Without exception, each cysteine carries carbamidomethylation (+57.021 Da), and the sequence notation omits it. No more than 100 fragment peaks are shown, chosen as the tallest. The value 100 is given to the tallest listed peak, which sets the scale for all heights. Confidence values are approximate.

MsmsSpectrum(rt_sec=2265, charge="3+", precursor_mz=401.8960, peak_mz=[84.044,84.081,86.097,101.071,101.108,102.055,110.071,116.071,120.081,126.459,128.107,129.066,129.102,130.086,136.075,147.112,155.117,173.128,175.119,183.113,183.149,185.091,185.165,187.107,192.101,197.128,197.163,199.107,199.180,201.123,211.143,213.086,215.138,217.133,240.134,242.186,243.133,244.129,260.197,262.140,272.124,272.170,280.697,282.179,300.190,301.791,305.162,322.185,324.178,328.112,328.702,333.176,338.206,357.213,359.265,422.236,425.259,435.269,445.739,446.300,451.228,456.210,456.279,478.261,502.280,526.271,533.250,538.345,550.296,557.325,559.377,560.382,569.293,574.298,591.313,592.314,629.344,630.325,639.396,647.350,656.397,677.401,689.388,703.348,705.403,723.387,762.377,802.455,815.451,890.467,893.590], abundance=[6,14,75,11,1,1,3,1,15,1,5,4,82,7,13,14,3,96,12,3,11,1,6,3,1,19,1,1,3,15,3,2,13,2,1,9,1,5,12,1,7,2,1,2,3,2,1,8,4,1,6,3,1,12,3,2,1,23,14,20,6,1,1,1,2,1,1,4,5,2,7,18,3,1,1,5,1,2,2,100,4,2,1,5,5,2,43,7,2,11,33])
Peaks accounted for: K-NH3 immonium at 84.081, L/I immonium at 86.097, K immonium at 101.108, F immonium at 120.081, a2 at 173.128, y1 at 175.119, b2-H2O at 183.113, internal-DP-CO at 185.091, b2 at 201.123, internal-DP at 213.086, internal-IK at 242.186, internal-KD at 244.129, y2-NH3 at 305.162, y2 at 322.185, y5++ at 324.178, internal-DPD at 328.112, internal-IKD at 357.213, y3 at 435.269, y7++ at 445.739, internal-KDPD at 456.210, internal-VIKD at 456.279, y8++ at 502.280, y4 at 550.296, b5 at 557.325, y5-H2O at 629.344, y5-NH3 at 630.325, y5 at 647.350, y6 at 762.377, y7 at 890.467
Peptide call: TVIKDPDLFR (firm, 99%)
Monoisotopic mass: 1202.6659 Da
Backbone bonds with an ion: 8 of 9
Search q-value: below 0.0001
Protein match: Uncharacterized protein (SMACR_01645, A0A8S8ZWK6)
Location: 196-205
Protein's organism: Sordaria macrospora
Precursor neutral mass: 1202.666 Da
Order not fixed by the main ion series: T1-V2

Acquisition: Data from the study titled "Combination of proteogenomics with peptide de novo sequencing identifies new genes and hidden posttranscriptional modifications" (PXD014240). Organism(s): Sordaria macrospora. Experimental condition: strain: R19027 (wild type); genotype: wild type; genome: PRJNA391581; material: mycelium; time: 7 days; medium: BMM liquid medium; method: trypsin digestion, pH 8. Digested with trypsin.